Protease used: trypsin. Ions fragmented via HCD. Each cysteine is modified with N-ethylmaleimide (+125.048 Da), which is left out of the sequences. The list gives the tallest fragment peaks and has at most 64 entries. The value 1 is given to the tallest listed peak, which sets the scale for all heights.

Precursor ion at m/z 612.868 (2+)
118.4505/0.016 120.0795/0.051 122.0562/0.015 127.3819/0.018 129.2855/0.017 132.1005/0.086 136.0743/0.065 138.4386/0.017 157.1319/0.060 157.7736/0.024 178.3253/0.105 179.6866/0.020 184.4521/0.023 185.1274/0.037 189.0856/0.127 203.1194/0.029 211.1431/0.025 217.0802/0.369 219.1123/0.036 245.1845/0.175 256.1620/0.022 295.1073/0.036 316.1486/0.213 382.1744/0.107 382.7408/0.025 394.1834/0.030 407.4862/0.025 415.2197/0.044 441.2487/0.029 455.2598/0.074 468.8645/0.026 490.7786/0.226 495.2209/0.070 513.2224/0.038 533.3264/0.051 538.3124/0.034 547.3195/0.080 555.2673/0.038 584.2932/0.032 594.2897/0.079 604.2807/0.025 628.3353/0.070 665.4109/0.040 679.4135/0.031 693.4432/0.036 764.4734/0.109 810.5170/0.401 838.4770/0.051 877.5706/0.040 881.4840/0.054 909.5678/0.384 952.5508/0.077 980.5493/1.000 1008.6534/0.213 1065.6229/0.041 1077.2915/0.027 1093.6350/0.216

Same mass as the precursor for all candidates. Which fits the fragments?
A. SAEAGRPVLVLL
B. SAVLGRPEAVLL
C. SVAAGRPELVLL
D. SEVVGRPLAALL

The answer is D, SEVVGRPLAALL.

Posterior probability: 0.99
Identified fragments:
y1: 132.1005
y2: 245.1845
y8: 810.5170
y10: 1008.6534
b2: 217.0802
b3: 316.1486
b4: 415.2197
b6: 628.3353
b8: 838.4770
b9++: 455.2598
b10: 980.5493
b10++: 490.7786
b11: 1093.6350
b11++: 547.3195
b11-H2O++: 538.3124
a2: 189.0856
a10: 952.5508
internal-LA-CO: 157.1319
internal-LA: 185.1274
internal-PL: 211.1431